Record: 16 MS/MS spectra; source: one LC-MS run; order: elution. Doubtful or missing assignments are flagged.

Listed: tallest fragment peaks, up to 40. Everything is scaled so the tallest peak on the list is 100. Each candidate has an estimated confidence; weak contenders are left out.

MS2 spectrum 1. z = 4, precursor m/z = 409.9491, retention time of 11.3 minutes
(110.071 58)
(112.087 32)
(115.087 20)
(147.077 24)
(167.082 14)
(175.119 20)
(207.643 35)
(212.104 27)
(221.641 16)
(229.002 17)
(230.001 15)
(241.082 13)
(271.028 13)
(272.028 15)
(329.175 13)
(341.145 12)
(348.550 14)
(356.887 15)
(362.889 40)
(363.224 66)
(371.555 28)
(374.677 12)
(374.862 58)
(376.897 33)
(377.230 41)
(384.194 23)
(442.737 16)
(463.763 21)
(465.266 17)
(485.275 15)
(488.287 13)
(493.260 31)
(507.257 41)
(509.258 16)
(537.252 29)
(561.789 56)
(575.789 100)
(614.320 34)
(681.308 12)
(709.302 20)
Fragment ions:
mz,ion
147.077,y1 +Q
221.641,b1++ +[TMTpro]-H
614.320,b3 +GD
442.737,b5++ +NR
507.257,b6++ +E
575.789,b7++ +H
384.194,b7+++
341.145,internal-PNE
537.252,internal-NREH
110.071,imm H
112.087,imm R-NH3
Proposed peptides:
* [TMTpro]-HGDNREHPNEQ | possible, 55%

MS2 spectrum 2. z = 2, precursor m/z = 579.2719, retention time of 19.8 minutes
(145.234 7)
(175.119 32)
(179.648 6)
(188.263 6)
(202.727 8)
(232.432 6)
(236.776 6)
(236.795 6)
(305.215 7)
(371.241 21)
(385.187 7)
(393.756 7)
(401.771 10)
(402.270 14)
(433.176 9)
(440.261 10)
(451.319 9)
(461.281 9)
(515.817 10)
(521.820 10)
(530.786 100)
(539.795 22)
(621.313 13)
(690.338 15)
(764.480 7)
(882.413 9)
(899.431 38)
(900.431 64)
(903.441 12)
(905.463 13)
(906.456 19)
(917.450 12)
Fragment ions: -
Proposed peptides: unknown

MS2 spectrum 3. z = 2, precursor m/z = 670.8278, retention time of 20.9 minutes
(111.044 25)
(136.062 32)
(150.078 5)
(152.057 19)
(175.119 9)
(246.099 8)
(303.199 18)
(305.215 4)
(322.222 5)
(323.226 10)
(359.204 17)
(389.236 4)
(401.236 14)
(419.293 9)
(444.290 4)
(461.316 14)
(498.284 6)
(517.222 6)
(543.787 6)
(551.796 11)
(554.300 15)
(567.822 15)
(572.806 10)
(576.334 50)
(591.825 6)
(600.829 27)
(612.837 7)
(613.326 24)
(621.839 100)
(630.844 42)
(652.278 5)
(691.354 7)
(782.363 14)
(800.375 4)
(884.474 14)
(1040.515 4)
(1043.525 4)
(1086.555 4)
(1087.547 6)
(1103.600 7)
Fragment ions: -
Proposed peptides: no peptide assigned

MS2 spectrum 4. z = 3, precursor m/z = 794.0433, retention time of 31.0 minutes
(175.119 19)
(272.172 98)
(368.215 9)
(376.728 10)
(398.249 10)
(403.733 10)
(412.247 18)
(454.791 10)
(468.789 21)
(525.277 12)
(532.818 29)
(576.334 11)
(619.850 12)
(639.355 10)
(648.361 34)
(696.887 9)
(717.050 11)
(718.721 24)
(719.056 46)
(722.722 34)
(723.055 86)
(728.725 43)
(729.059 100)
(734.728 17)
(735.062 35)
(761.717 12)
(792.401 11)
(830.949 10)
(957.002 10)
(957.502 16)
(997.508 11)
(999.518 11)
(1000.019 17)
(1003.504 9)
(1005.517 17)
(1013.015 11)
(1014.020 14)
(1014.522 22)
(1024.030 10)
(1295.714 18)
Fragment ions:
mz,ion
175.119,y1 +R
272.172,y2 +P
376.728,b4++
412.247,b5++ +A
468.789,b6++ +L
532.818,b7++ +Q
576.334,b8++ +S
619.850,b9++ +S
1295.714,b10 +G
648.361,b10++
696.887,b11++ +P
525.277,y5-H3PO4
368.215,b4-NH3++
403.733,b5-NH3++
639.355,b10-H2O++
Proposed peptides:
* [TMTpro]-RGPHALQSSGPPST[Phospho]PSS[Phospho]PR | possible, 50%
* [TMTpro]-RGPHALQSSGPPS[Phospho]TPSS[Phospho]PR | unlikely, 35%
* [TMTpro]-RGPHALQSSGPPST[Phospho]PS[Phospho]SPR | unlikely, 5%
The fragments leave the site open.

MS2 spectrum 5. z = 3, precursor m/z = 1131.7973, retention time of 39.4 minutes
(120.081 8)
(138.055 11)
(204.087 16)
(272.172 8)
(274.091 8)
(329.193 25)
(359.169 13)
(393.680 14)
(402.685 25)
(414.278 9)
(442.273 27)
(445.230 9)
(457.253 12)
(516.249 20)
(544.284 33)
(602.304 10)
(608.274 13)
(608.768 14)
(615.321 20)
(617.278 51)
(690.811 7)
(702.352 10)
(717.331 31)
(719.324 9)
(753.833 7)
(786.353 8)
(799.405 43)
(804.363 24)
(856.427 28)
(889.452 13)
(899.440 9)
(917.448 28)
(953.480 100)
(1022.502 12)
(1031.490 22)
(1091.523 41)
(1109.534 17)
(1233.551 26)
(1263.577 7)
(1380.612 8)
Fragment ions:
mz,ion
272.172,y2 +PR
329.193,y3 +G
457.253,y4 +Q
544.284,y5 +S
615.321,y6 +A
702.352,y7 +S
799.405,y8 +P
856.427,y9 +G
953.480,y10 +P
442.273,b1 +[TMTpro]-H
602.304,b2 +C[Carbamidomethyl]
717.331,b3 +D
359.169,b3++
804.363,b4 +S
402.685,b4++
917.448,b5 +I
1031.490,b6 +N
516.249,b6++
1233.551,b8 +SD
617.278,b8++
1380.612,b9 +F
690.811,b9++
719.324,b10++ +G
1022.502,y11-H3PO4
1109.534,y12-H3PO4
786.353,b4-H2O
393.680,b4-H2O++
899.440,b5-H2O
608.274,b8-H2O++
608.768,b8-NH3++
753.833,b11-H2O++
414.278,a1
889.452,a5
120.081,imm F
Proposed peptides:
* [TMTpro]-HC[Carbamidomethyl]DSINSDFGSESGGC[Carbamidomethyl]GDSS[Phospho]PGPSASQGPR | probable, 95%

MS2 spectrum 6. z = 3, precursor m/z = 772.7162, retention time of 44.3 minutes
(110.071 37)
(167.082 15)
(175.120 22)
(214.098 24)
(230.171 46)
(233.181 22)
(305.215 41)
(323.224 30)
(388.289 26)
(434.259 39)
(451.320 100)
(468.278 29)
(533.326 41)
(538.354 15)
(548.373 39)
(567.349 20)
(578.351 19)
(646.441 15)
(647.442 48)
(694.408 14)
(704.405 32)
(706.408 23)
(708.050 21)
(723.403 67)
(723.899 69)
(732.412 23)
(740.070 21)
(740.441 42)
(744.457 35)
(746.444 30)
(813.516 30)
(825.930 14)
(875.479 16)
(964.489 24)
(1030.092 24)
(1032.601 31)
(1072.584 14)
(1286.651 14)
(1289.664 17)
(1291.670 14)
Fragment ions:
mz,ion
451.320,y1 +K[TMTpro]
538.354,y2 +S
578.351,b3 +[TMTpro]-SSV
706.408,b4 +Q
964.489,b6 +EE
694.408,y4-H3PO4
305.215,cleaved tag
Proposed peptides:
* [TMTpro]-SSVQEEC[Carbamidomethyl]VSTISS[Phospho]SK[TMTpro] | possible, 40%
* [TMTpro]-SSVQEEC[Carbamidomethyl]VSTIS[Phospho]SSK[TMTpro] | possible, 40%
The fragments leave the site open.

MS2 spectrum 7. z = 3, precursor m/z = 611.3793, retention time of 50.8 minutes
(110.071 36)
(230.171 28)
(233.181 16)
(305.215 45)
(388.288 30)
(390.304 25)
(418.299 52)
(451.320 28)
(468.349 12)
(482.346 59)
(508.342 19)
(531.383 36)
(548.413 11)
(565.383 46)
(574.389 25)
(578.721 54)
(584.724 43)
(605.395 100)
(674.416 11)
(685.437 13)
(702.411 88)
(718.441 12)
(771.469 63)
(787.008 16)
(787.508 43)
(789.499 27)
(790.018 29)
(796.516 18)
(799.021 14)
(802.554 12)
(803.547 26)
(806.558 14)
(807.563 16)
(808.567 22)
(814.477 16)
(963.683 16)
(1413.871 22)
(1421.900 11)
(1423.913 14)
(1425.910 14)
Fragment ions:
mz,ion
451.320,y1 +K[TMTpro]
508.342,y2 +G
605.395,y3 +P
963.683,b3 +[TMTpro]-K[TMTpro]II
482.346,b3++
674.416,y4-H3PO4
771.469,y5-H3PO4
565.383,b5-H3PO4++
578.721,p-H3PO4+++
305.215,cleaved tag
Proposed peptides:
* [TMTpro]-K[TMTpro]IIPS[Phospho]PGK[TMTpro] | probable, 85%

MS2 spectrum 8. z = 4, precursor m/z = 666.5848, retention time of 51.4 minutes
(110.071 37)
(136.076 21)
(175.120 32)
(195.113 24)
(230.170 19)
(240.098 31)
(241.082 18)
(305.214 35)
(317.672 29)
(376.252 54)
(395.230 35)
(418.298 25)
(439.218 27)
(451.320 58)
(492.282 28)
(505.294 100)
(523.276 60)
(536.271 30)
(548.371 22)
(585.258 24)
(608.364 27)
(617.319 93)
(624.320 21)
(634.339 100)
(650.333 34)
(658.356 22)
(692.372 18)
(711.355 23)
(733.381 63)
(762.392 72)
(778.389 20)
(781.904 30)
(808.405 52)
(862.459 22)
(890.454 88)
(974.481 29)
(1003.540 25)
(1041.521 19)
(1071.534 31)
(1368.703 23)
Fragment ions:
mz,ion
175.120,y1 +R
523.276,y4 +PNH
624.320,y5 +T
711.355,y6 +S
808.405,y7 +P
585.258,y10++ +PPS[Phospho]
376.252,b1 +[TMTpro]-A
505.294,b2 +E
634.339,b3 +E
762.392,b4 +Q
890.454,b5 +Q
1003.540,b6 +L
439.218,y8-H3PO4++
974.481,y9-H3PO4
1071.534,y10-H3PO4
536.271,y10-H3PO4++
1368.703,y13-H3PO4
733.381,y14-H3PO4++
781.904,y15-H3PO4++
862.459,a5
195.113,internal-PP
395.230,internal-PPLS
492.282,internal-PPPLS
110.071,imm H
305.214,cleaved tag
Proposed peptides:
* [TMTpro]-AEEQQLPPPLSPPS[Phospho]PSTPNHR | confident, 99%

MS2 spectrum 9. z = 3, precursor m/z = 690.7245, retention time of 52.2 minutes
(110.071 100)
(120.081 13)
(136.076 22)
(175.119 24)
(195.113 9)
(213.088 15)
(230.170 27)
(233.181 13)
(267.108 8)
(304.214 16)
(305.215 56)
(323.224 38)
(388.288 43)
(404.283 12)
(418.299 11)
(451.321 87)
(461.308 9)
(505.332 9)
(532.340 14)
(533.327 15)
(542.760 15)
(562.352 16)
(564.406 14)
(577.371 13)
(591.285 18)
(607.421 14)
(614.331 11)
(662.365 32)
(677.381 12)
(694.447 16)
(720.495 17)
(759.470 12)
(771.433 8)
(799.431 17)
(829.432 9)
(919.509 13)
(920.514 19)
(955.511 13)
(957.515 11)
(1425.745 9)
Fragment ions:
mz,ion
175.119,y1 +R
607.421,y2 +K[TMTpro]
304.214,y2++
1425.745,y9
461.308,b2 +[TMTpro]-GV
532.340,b3 +A
759.470,b5 +IN
305.215,cleaved tag
Proposed peptides:
* [TMTpro]-GVAINMVTEEDK[TMTpro]R | likely, 70%

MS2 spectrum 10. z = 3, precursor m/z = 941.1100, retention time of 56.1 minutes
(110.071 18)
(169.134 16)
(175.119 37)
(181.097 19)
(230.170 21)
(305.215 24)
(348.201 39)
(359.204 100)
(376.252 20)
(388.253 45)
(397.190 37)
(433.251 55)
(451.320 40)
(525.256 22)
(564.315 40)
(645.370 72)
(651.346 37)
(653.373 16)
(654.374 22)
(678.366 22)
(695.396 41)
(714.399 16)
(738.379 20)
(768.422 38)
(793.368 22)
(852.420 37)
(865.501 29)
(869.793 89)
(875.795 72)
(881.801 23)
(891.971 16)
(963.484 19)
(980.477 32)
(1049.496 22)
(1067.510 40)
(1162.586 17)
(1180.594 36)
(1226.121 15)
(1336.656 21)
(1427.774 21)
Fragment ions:
mz,ion
175.119,y1 +R
359.204,y3 +PS
793.368,y6 +PRT[Phospho]
397.190,y6++
963.484,y8 +AV
376.252,b1 +[TMTpro]-A
564.315,b3 +GM
651.346,b4 +S
738.379,b5 +S
852.420,b6 +N
980.477,b7 +Q
1067.510,b8 +S
1180.594,b9 +I
695.396,y6-H3PO4
348.201,y6-H3PO4++
865.501,y8-H3PO4
433.251,y8-H3PO4++
645.370,y12-H3PO4++
1049.496,b8-H2O
1162.586,b9-H2O
1336.656,b11-H3PO4
305.215,cleaved tag
Proposed peptides:
* [TMTpro]-AGMSSNQSISS[Phospho]PVLDAVPRT[Phospho]PSR | likely, 80%
* [TMTpro]-AGMSSNQSIS[Phospho]SPVLDAVPRT[Phospho]PSR | unlikely, 5%
The fragments leave the site open.

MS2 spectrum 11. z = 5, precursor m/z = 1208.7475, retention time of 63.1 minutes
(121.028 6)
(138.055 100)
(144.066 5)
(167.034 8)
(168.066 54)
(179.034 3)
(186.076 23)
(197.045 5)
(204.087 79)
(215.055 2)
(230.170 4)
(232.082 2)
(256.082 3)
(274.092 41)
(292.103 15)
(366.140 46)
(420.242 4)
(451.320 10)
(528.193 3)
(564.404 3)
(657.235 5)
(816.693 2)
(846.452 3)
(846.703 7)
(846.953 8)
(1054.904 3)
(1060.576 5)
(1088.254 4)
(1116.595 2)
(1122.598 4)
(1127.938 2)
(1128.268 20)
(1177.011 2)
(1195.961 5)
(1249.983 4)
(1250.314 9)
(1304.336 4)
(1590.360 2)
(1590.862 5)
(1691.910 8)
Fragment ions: -
Proposed peptides: no confident match

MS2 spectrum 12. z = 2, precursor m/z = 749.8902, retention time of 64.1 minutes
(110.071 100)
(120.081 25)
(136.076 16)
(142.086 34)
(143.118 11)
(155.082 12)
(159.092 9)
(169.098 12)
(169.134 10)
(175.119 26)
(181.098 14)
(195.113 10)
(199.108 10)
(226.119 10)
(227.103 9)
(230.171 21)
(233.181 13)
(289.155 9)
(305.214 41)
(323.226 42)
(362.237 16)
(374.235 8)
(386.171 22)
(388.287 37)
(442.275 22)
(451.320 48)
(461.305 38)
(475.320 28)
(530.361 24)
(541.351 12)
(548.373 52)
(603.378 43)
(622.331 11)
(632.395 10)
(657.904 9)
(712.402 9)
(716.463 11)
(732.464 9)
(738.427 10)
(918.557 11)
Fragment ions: -
Proposed peptides: no peptide assigned

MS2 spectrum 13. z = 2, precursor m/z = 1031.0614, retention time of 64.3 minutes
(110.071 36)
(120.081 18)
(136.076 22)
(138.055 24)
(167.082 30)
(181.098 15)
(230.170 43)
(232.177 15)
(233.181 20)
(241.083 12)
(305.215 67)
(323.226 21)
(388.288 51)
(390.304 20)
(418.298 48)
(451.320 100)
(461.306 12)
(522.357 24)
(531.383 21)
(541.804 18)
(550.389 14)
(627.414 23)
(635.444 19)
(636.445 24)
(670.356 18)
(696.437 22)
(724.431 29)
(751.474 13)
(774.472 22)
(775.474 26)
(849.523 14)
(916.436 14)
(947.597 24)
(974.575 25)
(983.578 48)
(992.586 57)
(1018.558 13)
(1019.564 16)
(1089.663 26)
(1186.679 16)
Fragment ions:
mz,ion
451.320,y1 +K[TMTpro]
522.357,y2 +A
635.444,y3 +L
418.298,b1 +[TMTpro]-L
531.383,b2 +L
774.472,b4 +QD
390.304,a1
305.215,cleaved tag
Proposed peptides:
* [TMTpro]-LLQDS[Phospho]SSPVDLAK[TMTpro] | possible, 45%
* [TMTpro]-LLQDSSS[Phospho]PVDLAK[TMTpro] | unlikely, 35%
* [TMTpro]-LLQDSS[Phospho]SPVDLAK[TMTpro] | unlikely, 15%
The fragments leave the site open.

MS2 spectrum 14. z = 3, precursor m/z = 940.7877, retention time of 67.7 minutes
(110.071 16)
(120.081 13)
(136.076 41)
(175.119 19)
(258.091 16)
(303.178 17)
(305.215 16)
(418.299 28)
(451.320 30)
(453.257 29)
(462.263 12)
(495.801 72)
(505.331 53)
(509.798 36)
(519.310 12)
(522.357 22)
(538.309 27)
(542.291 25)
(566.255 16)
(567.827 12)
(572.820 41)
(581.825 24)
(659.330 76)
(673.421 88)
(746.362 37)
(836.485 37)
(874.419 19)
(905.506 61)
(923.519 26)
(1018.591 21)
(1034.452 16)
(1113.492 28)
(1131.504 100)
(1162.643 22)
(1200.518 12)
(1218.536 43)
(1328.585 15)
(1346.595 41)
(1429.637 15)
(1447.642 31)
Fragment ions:
mz,ion
175.119,y1 +R
303.178,y2 +Q
659.330,y5 +PC[Carbamidomethyl]V
746.362,y6 +S
874.419,y7 +Q
1034.452,y8 +C[Carbamidomethyl]
1131.504,y9 +P
566.255,y9++
1218.536,y10 +S
1346.595,y12 +GA
1447.642,y13 +T
418.299,b1 +[TMTpro]-L
505.331,b2 +S
673.421,b4 +PA
836.485,b5 +Y
1113.492,y9-H2O
1200.518,y10-H2O
1328.585,y12-H2O
1429.637,y13-H2O
905.506,b6-H3PO4
1018.591,b7-H3PO4
1162.643,b9-H3PO4
258.091,internal-PC[Carbamidomethyl]
136.076,imm Y
305.215,cleaved tag
Proposed peptides:
* [TMTpro]-LSPAYS[Phospho]LGSLTGASPC[Carbamidomethyl]QSPC[Carbamidomethyl]VQR | likely, 65%
* [TMTpro]-LSPAYSLGS[Phospho]LTGASPC[Carbamidomethyl]QSPC[Carbamidomethyl]VQR | unlikely, 35%
The fragments leave the site open.

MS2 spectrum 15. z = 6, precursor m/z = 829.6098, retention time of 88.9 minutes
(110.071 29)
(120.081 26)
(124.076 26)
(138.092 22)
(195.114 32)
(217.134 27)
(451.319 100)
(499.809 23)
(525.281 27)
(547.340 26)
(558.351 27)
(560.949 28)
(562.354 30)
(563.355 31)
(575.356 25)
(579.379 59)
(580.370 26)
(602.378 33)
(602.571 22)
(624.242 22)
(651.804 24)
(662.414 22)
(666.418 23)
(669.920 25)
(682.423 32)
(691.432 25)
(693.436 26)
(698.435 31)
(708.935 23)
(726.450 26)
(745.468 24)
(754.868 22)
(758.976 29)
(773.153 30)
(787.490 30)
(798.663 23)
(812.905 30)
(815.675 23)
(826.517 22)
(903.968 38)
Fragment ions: -
Proposed peptides: no confident match

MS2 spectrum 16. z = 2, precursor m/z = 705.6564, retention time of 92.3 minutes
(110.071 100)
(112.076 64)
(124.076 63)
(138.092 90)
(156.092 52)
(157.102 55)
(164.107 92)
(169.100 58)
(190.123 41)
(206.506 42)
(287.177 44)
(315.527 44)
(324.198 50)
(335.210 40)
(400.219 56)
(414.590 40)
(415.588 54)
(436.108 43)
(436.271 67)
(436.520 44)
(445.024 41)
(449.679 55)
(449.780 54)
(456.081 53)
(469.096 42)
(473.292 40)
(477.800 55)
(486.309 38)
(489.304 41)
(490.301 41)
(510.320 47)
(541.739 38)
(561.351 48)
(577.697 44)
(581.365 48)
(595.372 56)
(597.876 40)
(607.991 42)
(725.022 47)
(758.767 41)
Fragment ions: -
Proposed peptides: no reliable match

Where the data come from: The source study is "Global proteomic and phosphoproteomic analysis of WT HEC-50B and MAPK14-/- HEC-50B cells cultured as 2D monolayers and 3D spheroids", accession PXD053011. Biological source: Homo sapiens. The study asks how 3D spheroid culture, which mimics malignant peritoneal effusion, changes the proteome and phosphoproteome of high grade endometrial carcinoma cells, and whether the kinase MAPK14 (p38a) is needed for these changes. Wild type and MAPK14 knockout HEC-50B cells were grown as 2D monolayers or 3D spheroids for 12 days in biological triplicate, then TMTpro 16plex labelled and pooled. These runs are the phosphopeptide-enriched fractions of the pooled plex. Proteins were proteolysed with trypsin. Mass spectrometer Orbitrap Exploris 480, fragmentation HCD.